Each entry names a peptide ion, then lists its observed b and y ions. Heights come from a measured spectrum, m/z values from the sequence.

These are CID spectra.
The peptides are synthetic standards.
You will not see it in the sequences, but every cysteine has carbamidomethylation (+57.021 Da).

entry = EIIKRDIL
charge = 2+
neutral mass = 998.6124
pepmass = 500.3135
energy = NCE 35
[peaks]
• 242.660=5 [b4 2+]
• 243.134=28 [b2]
• 245.186=20 [y2]
• 320.711=2 [b5 2+]
• 322.708=14 [y5 2+]
• 356.218=5 [b3]
• 360.213=2 [y3]
• 378.224=24 [b6 2+]
• 379.250=99 [y6 2+]
• 434.766=100 [b7 2+]
• 435.792=52 [y7 2+]
• 484.313=1 [b4]
• 516.314=44 [y4]
• 640.414=6 [b5]
• 644.409=74 [y5]
• 755.441=23 [b6]
• 757.493=91 [y6]
• 868.525=9 [b7]

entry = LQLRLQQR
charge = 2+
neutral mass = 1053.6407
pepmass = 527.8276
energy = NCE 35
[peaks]
• 175.119=32 [y1]
• 242.150=53 [b2]
• 272.664=2 [y4 2+]
• 303.178=19 [y2]
• 350.714=8 [y5 2+]
• 355.234=10 [b3]
• 376.742=5 [b6 2+]
• 407.256=29 [y6 2+]
• 431.236=32 [y3]
• 440.772=8 [b7 2+]
• 471.286=24 [y7 2+]
• 511.335=80 [b4]
• 544.320=68 [y4]
• 624.419=15 [b5]
• 700.421=5 [y5]
• 752.478=54 [b6]
• 813.505=7 [y6]
• 880.536=100 [b7]

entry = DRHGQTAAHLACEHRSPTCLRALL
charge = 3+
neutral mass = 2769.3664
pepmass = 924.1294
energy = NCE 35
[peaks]
• 487.731=7 [b9 2+]
• 544.273=3 [b10 2+]
• 579.792=3 [b11 2+]
• 585.408=3 [y5]
• 594.274=7 [b5]
• 662.369=100 [y11 2+]
• 724.328=7 [b13 2+]
• 726.891=7 [y12 2+]
• 766.359=7 [b7]
• 792.858=10 [b14 2+]
• 806.906=13 [y13 2+]
• 837.396=43 [b8]
• 842.424=27 [y14 2+]
• 870.908=13 [b15 2+]
• 898.967=7 [y15 2+]
• 914.424=7 [b16 2+]
• 943.539=20 [y8]
• 967.496=13 [y16 2+]
• 974.455=7 [b9]
• 1003.015=10 [y17 2+]
• 1013.475=3 [b18 2+]
• 1030.571=33 [y9]
• 1038.533=13 [y18 2+]
• 1089.057=17 [y19 2+]
• 1150.032=3 [b20 2+]
• 1153.086=10 [y20 2+]
• 1158.576=10 [b11]
• 1181.597=37 [y21 2+]
• 1228.083=3 [b21 2+]
• 1250.126=83 [y22 2+]
• 1447.650=20 [b13]